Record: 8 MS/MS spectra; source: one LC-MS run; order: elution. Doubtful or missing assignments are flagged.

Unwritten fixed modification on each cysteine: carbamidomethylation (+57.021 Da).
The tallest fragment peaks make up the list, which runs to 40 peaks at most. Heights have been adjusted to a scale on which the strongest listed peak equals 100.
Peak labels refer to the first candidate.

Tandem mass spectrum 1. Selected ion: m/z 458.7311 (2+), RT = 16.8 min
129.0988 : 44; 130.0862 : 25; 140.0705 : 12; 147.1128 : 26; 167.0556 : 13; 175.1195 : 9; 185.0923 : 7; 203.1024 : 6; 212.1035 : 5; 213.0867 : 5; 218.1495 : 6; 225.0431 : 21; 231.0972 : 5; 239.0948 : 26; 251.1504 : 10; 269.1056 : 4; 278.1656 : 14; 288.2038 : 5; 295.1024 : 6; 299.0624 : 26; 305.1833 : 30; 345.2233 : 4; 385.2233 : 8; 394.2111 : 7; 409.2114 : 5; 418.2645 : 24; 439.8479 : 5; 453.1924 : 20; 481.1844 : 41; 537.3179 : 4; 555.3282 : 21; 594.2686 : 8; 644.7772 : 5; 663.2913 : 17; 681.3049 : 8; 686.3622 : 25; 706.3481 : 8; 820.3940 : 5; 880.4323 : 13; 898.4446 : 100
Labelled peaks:
mz,ion
130.0862,y1-NH3
147.1128,y1
203.1024,a2
213.0867,b2-H2O
218.1495,y2
231.0972,b2
251.1504,int(HL)
269.1056,int(MH)
278.1656,y5^2+
305.1833,y3
394.2111,y7^2+
418.2645,y4
481.1844,b4-H2O
537.3179,y5-H2O
555.3282,y5
594.2686,b5-H2O
681.3049,b6-H2O
686.3622,y6
Assignment: ETMHLSAK
Reliability: 0.99

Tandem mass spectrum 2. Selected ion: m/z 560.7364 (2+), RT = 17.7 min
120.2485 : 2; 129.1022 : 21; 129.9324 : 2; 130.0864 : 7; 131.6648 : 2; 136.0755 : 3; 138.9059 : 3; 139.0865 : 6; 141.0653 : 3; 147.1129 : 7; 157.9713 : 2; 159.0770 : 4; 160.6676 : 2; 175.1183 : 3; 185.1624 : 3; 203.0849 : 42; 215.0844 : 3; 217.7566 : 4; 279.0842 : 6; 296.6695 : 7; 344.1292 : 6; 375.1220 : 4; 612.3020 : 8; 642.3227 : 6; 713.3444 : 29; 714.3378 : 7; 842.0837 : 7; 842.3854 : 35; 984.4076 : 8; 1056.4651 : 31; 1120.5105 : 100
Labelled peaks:
mz,ion
129.1022,y1-H2O
130.0864,y1-NH3
136.0755,immonium Y
147.1129,y1
215.0844,b2-CH4SO
279.0842,b2
344.1292,b3-CH4SO
612.3020,y5
713.3444,y6
842.3854,y7
Assignment: M[+15.9949]METYNSTK
Reliability: 0.60
Lower-ranked matches: MM[+15.9949]ETYNSTK, probability 0.40
Localization is not certain.

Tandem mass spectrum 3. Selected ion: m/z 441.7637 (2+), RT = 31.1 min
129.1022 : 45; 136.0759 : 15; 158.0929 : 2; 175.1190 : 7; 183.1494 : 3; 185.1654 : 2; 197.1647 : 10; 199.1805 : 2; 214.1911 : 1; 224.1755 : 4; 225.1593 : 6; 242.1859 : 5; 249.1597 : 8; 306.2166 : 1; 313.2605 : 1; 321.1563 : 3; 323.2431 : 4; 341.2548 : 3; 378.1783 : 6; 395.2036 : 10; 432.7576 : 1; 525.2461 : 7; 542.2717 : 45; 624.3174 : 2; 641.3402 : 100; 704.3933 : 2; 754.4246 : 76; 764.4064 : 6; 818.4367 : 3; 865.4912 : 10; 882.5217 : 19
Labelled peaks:
mz,ion
136.0759,immonium Y
158.0929,y1-NH3
175.1190,y1
214.1911,a2
224.1755,b2-H2O
225.1593,b2-NH3
242.1859,b2
313.2605,a3
321.1563,y2-NH3
323.2431,b3-H2O
341.2548,b3
378.1783,y3-NH3
395.2036,y3
432.7576,p-H2O^2+
525.2461,y4-NH3
542.2717,y4
624.3174,y5-NH3
641.3402,y5
754.4246,y6
882.5217,p
Assignment: KLVFGYR
Reliability: 0.50
Lower-ranked matches: KIVFGYR, probability 0.50
I/L variants: identical fragment masses.

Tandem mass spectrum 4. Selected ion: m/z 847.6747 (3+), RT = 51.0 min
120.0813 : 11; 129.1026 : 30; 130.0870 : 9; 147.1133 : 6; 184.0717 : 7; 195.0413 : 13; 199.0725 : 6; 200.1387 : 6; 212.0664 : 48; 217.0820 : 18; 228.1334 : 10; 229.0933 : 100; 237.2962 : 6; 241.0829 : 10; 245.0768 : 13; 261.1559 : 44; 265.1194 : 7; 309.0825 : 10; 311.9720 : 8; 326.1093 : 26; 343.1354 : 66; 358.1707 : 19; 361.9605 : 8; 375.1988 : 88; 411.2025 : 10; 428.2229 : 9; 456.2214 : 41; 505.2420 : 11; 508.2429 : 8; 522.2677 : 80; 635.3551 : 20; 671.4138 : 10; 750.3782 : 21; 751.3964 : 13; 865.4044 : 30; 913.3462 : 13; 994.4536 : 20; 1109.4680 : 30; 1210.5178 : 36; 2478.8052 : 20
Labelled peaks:
mz,ion
120.0813,immonium F
129.1026,y1-H2O
130.0870,y1-NH3
147.1133,y1
199.0725,int(TD-H2O)
200.1387,int(NI-CO)
212.0664,b2-NH3
217.0820,int(TD)
228.1334,int(NI)
229.0933,b2
245.0768,int(ED)
261.1559,y2
326.1093,b3-NH3
343.1354,b3
358.1707,y3-NH3
375.1988,y3
428.2229,a4
456.2214,b4
505.2420,y4-NH3
522.2677,y4
635.3551,y5
750.3782,y6
865.4044,y7
994.4536,y8
1109.4680,y9
1210.5178,y10
Assignment: NNNIDDNEEDGTTDEDDLFNNK
Reliability: 0.99

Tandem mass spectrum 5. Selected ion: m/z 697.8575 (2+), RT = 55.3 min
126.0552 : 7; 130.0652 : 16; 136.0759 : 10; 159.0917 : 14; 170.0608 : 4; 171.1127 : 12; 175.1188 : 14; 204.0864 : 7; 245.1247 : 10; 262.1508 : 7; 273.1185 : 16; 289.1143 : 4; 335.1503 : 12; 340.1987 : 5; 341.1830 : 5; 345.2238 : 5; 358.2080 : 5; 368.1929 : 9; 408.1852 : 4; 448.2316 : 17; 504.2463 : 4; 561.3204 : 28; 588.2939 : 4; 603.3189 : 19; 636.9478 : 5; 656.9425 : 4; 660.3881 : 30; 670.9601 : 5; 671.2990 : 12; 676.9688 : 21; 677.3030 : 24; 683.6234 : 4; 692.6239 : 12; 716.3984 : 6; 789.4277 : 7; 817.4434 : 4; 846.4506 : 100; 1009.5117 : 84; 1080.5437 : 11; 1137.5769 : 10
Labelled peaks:
mz,ion
136.0759,immonium Y
171.1127,b2
175.1188,y1
273.1185,int(GSGA)
335.1503,y2
368.1929,b5-H2O
448.2316,y3
561.3204,y4
660.3881,y5
789.4277,y6
846.4506,y7
1009.5117,y8
1080.5437,y9
1137.5769,y10
Assignment: LGSGAYGEVLLCR
Reliability: 0.99

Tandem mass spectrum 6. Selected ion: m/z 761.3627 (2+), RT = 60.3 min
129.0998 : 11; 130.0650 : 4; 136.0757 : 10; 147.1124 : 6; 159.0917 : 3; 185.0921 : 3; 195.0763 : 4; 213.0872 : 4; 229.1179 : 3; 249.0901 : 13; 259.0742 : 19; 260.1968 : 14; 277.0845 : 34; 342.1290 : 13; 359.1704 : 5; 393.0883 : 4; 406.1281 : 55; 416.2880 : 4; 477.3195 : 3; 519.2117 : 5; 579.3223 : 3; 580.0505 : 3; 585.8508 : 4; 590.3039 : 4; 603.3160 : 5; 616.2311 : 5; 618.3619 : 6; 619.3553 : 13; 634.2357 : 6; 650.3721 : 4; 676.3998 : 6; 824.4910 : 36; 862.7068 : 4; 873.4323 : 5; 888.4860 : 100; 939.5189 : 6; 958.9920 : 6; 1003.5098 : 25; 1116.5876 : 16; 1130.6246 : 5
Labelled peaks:
mz,ion
147.1124,y1
213.0872,b2-CH4SO
229.1179,int(LD)
249.0901,a2
259.0742,b2-H2O
260.1968,y2
277.0845,b2
342.1290,b3-CH4SO
406.1281,b3
416.2880,y4
519.2117,b4
616.2311,b5-H2O
634.2357,b5
676.3998,y6
824.4910,y8-CH4SO
888.4860,y8
1003.5098,y9
1116.5876,y10
Assignment: M[+15.9949]EELDPDM[+15.9949]LGVLK
Reliability: 0.99

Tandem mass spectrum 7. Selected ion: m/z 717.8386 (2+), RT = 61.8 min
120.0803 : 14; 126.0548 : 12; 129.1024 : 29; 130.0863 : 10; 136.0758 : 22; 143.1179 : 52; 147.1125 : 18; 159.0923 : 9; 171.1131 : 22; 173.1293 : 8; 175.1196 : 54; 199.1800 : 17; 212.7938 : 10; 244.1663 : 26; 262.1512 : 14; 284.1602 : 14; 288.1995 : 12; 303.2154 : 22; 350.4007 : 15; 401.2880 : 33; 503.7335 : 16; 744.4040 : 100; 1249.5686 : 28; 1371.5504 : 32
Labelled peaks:
mz,ion
143.1179,a2
171.1131,b2
175.1196,y1
288.1995,y2
401.2880,y3
744.4040,y6
Assignment: AVDSGM[+15.9949]NPMDLLR
Reliability: 0.90

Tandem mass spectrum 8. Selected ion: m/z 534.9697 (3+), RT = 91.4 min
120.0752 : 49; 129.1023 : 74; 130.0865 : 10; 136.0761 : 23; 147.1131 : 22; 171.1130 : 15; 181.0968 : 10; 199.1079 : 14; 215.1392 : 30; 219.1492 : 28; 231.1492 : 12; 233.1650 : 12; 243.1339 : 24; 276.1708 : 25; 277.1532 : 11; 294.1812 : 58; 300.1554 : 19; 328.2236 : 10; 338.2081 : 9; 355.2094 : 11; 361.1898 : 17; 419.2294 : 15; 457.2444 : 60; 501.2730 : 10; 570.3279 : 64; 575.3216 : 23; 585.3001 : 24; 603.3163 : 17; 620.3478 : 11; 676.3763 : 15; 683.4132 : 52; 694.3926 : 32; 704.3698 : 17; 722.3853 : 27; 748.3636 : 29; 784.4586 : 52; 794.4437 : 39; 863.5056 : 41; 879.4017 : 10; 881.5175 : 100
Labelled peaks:
mz,ion
129.1023,y1-H2O
130.0865,y1-NH3
136.0761,immonium Y
147.1131,y1
171.1130,int(PT-CO)
181.0968,int(PT-H2O)
199.1079,int(PT)
215.1392,int(TL)
243.1339,int(IE)
276.1708,b2
277.1532,y2-NH3
294.1812,y2
300.1554,int(IEG)
328.2236,int(TLL)
457.2444,y3
501.2730,b4-NH3
570.3279,y4
575.3216,b5
683.4132,y5
694.3926,a6
704.3698,b6-H2O
722.3853,b6
784.4586,y6
863.5056,y7-H2O
881.5175,y7
Assignment: FKIEGFPTLLYFK
Reliability: 0.99
Likely co-fragmented peptide: VFLENVIKDSIMYTEHAK (4+), giving y3 355.2094, y5 585.3001, b5 603.3163, y6 748.3636, y7 879.4017

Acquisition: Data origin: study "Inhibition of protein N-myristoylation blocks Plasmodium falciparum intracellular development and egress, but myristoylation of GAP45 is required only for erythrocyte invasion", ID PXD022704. Organism of origin: Plasmodium falciparum 3D7. Recorded for this sample: strain: 3D7; material: schizont-stage parasites (saponin-lysed infected erythrocytes); treatment: vehicle (DMSO); time: 11 hours labelling, 34 to 45 hours post-invasion; medium: RPMI 1640 with Albumax II; extract: YnMyr-labelled proteins, neutravidin enriched. enzyme=trypsin. Instrument = Q Exactive.